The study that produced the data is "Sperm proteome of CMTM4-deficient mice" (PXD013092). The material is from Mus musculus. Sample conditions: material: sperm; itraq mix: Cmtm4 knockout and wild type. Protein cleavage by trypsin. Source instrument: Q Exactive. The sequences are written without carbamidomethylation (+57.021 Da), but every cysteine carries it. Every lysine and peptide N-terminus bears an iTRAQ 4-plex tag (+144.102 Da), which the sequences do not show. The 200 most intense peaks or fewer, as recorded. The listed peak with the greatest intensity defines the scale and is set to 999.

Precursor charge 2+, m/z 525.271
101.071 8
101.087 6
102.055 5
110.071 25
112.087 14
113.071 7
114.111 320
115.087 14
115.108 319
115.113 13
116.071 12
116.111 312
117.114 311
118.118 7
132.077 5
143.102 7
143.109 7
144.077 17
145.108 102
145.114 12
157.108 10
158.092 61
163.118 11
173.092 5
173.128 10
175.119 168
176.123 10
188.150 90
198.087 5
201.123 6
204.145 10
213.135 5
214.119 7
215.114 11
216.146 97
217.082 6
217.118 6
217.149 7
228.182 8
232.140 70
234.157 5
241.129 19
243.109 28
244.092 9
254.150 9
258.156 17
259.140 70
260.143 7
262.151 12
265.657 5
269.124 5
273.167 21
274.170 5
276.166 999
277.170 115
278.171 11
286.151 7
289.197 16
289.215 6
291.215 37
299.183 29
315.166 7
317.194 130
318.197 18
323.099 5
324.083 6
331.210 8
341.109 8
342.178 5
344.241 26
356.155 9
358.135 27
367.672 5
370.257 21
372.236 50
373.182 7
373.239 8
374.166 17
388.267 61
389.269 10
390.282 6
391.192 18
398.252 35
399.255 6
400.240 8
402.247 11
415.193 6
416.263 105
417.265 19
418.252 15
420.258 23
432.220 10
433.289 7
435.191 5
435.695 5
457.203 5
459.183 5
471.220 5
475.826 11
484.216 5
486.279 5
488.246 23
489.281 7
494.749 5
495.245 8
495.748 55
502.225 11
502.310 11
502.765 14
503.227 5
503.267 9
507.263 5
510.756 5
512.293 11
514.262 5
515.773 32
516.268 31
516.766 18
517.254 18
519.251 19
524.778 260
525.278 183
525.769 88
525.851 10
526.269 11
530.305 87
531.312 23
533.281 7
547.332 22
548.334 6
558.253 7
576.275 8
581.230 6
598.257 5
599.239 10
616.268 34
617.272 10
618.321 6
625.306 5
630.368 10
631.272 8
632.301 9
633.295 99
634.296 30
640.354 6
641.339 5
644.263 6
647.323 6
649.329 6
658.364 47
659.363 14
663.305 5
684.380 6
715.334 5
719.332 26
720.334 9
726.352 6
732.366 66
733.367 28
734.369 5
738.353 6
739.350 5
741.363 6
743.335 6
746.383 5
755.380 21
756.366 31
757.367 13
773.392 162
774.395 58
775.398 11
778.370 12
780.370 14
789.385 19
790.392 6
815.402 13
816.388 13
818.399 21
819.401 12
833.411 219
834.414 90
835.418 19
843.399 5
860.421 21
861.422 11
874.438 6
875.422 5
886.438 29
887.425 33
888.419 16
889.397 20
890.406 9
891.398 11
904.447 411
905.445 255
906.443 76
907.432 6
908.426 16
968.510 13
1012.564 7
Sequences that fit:
* SVSAEQER, 70%
* SVSDNDIR, 20%
Annotated peaks, assuming the first:
m/z 101.071: imm(Q)
m/z 102.055: imm(E)
m/z 112.087: imm(R-NH3)
m/z 114.111: reporter ion
m/z 115.108: reporter ion
m/z 115.113: reporter ion
m/z 116.111: reporter ion
m/z 117.114: reporter ion
m/z 118.118: reporter ion 13C
m/z 145.108: tag ion
m/z 157.108: y(1)-H2O
m/z 158.092: y(1)-NH3
m/z 175.119: y(1)
m/z 176.123: y(1) 13C
m/z 204.145: a(1)
m/z 232.140: b(1)
m/z 286.151: y(2)-H2O
m/z 331.210: b(2)
m/z 415.193: y(3)-NH3
m/z 432.220: y(3)
m/z 489.281: b(4)
m/z 516.268: precursor-H2O++
m/z 516.766: precursor-H2O++ 13C
m/z 618.321: b(5)
m/z 632.301: y(5)
m/z 719.332: y(6)
m/z 720.334: y(6) 13C
m/z 746.383: b(6)
m/z 818.399: y(7)
m/z 819.401: y(7) 13C
m/z 875.422: b(7)